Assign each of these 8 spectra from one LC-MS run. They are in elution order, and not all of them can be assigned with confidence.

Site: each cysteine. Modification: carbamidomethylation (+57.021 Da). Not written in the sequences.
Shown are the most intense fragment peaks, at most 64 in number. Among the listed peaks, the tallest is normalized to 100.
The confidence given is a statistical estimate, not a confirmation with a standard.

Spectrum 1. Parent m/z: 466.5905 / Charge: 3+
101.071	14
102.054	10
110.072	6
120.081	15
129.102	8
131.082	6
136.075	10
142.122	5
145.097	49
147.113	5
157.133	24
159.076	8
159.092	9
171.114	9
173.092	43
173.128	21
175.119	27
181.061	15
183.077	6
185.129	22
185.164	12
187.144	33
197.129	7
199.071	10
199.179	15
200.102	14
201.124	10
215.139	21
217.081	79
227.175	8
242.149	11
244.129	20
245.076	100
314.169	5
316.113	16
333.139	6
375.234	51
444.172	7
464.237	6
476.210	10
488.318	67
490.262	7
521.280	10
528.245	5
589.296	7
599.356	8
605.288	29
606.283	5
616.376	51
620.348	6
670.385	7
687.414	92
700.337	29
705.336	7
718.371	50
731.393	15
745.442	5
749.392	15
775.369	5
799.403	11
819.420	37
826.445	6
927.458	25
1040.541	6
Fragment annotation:
mz,ion
110.07,imm(H)
145.10,a2
173.09,b2
175.12,y1
244.13,b3
464.24,y9^2+
700.34,y6
799.40,y7
927.46,y9
1040.54,y10
Suggested sequence: TAAIIGAVTATHDR selected as M+1
Assignment confidence: 99%
Molecular formula: C59H101N19O20 | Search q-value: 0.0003 | Precursor neutral mass: 1396.750 Da (M+1 peak)

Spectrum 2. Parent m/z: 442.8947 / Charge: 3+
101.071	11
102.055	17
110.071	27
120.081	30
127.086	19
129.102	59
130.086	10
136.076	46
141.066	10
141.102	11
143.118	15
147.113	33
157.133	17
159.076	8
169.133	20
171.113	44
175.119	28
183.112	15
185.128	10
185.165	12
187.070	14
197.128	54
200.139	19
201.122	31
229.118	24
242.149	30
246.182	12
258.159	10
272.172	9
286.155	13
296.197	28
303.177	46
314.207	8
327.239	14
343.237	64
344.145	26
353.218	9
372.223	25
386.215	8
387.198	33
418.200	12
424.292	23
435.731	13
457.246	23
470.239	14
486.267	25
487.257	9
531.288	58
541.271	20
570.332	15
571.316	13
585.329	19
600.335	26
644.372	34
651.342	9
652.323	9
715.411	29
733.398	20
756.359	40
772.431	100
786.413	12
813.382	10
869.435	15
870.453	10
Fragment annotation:
mz,ion
101.07,imm(Q)
102.06,imm(E)
110.07,imm(H)
129.10,y1-18
130.09,y1-17
147.11,y1
201.12,a2
229.12,b2
344.15,b3
470.24,y4
541.27,y5
756.36,y7
869.44,y8
Suggested sequence: LDDLLSQAGEHK selected as M+1
Assignment confidence: 99%
Molecular formula: C56H92N16O21 | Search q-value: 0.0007 | Protein: Uncharacterized protein (RL4663, Q1MA93) | Precursor neutral mass: 1325.662 Da (M+1 peak)

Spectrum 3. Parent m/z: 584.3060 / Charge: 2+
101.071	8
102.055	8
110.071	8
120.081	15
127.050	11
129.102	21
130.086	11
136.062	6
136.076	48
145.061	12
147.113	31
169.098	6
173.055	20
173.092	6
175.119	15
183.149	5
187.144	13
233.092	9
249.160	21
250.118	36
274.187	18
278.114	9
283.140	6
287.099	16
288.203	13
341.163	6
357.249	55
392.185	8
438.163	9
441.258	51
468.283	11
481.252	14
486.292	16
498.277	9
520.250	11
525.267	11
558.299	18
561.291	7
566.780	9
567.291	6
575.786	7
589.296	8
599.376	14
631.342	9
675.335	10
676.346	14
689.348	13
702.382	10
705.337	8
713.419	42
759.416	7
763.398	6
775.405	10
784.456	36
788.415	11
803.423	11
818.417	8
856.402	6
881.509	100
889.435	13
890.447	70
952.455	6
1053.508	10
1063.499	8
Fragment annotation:
mz,ion
102.06,imm(E)
129.10,y1-18
130.09,y1-17
145.06,a2
147.11,y1
169.10,internal PA
173.06,b2
283.14,internal NPA
287.10,b3
357.25,y3
438.16,b5-17
441.26,y8^2+
468.28,y4-18
486.29,y4
498.28,y9^2+
525.27,internal PANLE
575.79,precursor-17^2+
599.38,y5
713.42,y6
784.46,y7
881.51,y8
Suggested sequence: GDNPANLEPIK
Assignment confidence: 99%
Molecular formula: C50H82N14O18 | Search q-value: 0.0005 | Precursor neutral mass: 1166.597 Da

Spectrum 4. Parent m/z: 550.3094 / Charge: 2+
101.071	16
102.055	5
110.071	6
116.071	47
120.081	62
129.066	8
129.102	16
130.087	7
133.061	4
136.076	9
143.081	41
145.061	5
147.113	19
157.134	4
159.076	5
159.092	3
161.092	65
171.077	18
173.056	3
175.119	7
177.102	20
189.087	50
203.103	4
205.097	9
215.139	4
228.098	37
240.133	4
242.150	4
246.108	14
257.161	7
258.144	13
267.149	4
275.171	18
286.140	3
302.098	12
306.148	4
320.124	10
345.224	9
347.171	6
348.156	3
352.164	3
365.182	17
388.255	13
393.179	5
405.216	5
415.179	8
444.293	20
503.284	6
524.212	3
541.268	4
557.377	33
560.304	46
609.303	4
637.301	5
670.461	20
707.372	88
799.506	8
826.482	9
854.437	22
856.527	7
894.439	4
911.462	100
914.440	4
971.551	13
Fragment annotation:
mz,ion
101.07,a2
102.06,imm(E)
129.07,b2
175.12,y1
257.16,y2-17
345.22,y3
444.29,y4
557.38,y5
670.46,y6
799.51,y7
856.53,y8
971.55,y9
Suggested sequence: GAN(deam)GEIIVAVR
Assignment confidence: 90%
Molecular formula: C47H82N14O16 | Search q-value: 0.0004 | Precursor neutral mass: 1098.604 Da

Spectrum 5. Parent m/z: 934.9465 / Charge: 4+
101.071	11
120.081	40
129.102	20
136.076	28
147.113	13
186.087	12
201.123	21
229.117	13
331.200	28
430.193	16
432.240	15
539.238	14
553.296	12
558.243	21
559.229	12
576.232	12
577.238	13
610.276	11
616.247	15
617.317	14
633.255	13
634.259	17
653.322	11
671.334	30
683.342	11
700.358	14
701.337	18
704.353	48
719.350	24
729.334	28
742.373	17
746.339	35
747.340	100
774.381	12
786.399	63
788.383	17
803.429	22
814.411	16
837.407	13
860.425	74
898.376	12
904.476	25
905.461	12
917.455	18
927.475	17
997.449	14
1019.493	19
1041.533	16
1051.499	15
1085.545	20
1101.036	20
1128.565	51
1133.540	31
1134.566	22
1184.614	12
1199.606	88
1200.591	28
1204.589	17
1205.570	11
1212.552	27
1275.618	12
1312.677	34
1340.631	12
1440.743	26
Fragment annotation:
mz,ion
101.07,imm(Q)
120.08,imm(F)
129.10,y1-18
136.08,imm(Y)
147.11,y1
201.12,a2
229.12,b2
331.20,y3
430.19,internal EKDG
432.24,y4
617.32,y6
701.34,b18^3+
704.35,y7
786.40,y8-17
803.43,y8
904.48,y9
1019.49,y10
1051.50,b18^2+
1101.04,b19^2+
1133.54,y11
1204.59,y12
1275.62,y13
Suggested sequence: DLGQ(deam)ICHLCIEKDGLGYQVFNAANDTVSANTPSK
Assignment confidence: 30%
Could also be: DLGQICHLCIEKDGLGYQ(deam)VFNAANDTVSANTPSK, probability 30%; DLGQICHLCIEKDGLGYQVFNAANDTVSANTPSK selected as M+1, probability 15%; DLGQICHLCIEKDGLGYQVFN(deam)AANDTVSANTPSK, probability 10%
The 1 Da shift has two readings: isotope or deamidation.
Precursor neutral mass: 3735.757 Da

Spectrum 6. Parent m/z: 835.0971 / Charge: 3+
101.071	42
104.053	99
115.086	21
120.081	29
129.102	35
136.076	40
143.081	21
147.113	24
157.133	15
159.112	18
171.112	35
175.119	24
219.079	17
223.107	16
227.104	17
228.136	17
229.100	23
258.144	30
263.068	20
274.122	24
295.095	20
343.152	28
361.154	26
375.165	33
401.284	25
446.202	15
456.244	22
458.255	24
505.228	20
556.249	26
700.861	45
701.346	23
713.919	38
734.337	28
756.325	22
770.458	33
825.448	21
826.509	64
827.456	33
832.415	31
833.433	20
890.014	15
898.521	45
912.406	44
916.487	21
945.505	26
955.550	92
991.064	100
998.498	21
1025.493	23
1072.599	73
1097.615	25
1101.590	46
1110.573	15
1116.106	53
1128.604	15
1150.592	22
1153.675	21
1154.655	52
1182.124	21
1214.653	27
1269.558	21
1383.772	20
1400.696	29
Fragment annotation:
mz,ion
101.07,imm(Q)
120.08,imm(F)
129.10,y1-18
147.11,y1
228.14,b2
458.26,y4
832.42,y7
945.51,y8
Suggested sequence: VQSAIDNLGAQGAQGFIICTPDVK selected as M+1
Assignment confidence: 55%
Could also be: another sequence or form, probability 45%
Precursor neutral mass: 2502.269 Da (M+1 peak)

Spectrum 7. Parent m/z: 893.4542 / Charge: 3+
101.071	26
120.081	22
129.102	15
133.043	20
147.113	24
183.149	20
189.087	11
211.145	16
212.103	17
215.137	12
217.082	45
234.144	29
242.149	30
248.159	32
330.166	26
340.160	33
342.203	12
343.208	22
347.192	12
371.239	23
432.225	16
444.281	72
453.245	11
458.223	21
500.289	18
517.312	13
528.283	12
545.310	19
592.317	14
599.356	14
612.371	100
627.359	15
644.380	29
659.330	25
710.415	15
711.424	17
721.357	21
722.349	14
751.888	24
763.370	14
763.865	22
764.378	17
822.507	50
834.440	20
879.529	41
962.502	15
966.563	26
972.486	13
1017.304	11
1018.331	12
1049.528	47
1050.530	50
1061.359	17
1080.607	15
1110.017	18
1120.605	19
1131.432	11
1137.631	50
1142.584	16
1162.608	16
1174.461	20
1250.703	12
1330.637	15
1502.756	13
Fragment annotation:
mz,ion
120.08,imm(F)
129.10,y1-18
133.04,imm(C(cam))
147.11,y1
234.14,y2
432.23,b4
444.28,y4
517.31,a5
528.28,b5-17
545.31,b5
612.37,y6
644.38,b6
822.51,y8
879.53,y9
966.56,y10
1080.61,y11
1120.61,y12-17
1137.63,y12
1250.70,y13
Suggested sequence: LGFNLVGFGCTTCIGNSGPLPAPISK selected as M+1
Assignment confidence: 99%
Molecular formula: C119H189N31O35S2 | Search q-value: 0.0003 | Precursor neutral mass: 2677.341 Da (M+1 peak)

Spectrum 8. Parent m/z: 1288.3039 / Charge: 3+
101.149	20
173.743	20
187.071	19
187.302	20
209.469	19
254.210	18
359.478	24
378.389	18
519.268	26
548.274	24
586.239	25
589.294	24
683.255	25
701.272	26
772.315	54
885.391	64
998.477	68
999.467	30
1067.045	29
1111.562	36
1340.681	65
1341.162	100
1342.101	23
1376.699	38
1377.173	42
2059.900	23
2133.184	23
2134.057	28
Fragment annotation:
mz,ion
187.07,b2
519.27,y5
548.27,internal PVSYT
586.24,b7
683.26,b8-18
701.27,b8
772.32,b9
885.39,b10
998.48,b11
1067.05,y19^2+
1111.56,b12
1340.68,y24^2+
Suggested sequence: DAEAAGADALLLAPVSYTPLTQDEAYEHFLAVTEAAK selected as M+1
Assignment confidence: 80%
Could also be: DAEAAGADALLLAPVSYTPLTQ(deam)DEAYEHFLAVTEAAK, probability 10%
The 1 Da shift has two readings: isotope or deamidation.
Precursor neutral mass: 3861.890 Da (M+1 peak)

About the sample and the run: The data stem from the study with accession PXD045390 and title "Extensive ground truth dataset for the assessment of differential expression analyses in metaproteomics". The peptides come from proteins digested with trypsin. The spectra come from Orbitrap Exploris 480, and fragmentation was by HCD.